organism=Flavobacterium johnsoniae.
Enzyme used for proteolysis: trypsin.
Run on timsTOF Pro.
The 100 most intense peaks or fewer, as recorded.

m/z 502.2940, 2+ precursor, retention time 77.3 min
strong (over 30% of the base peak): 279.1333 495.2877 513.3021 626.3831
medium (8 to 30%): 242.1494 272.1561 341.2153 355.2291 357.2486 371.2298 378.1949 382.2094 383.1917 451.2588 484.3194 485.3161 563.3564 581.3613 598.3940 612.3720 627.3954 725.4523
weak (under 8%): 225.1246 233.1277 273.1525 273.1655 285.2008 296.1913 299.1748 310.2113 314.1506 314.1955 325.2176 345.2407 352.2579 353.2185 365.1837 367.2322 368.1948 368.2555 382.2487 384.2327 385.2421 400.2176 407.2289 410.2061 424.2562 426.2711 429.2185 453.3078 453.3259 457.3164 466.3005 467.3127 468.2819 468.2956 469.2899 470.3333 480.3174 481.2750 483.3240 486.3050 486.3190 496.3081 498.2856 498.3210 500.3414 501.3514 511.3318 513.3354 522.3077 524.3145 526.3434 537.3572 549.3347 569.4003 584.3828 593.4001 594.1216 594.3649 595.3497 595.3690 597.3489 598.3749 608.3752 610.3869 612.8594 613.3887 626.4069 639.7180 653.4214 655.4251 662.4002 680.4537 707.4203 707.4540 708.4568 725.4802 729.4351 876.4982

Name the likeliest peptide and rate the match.
IQISALVPY
ID confidence: 95%

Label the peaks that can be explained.
225.1246  b2-NH3
242.1494  b2
279.1333  y2
310.2113  int. LVP
355.2291  b3
371.2298  int. SALV
378.1949  y3
385.2421  int. ISAL
400.2176  int. QISA
424.2562  b4-H2O
495.2877  b5-H2O
513.3021  b5
598.3940  a6
608.3752  b6-H2O
626.3831  b6
707.4540  b7-H2O
708.4568  b7-H2O+i
725.4523  b7

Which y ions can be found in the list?
y2 and y3.

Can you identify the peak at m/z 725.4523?
m/z 725.4523 is identified as b7, representing the first 7 residues (IQISALV), charge 1+.

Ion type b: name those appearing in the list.
b2, b3, b5, b6 and b7.

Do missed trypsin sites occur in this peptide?
No missed sites.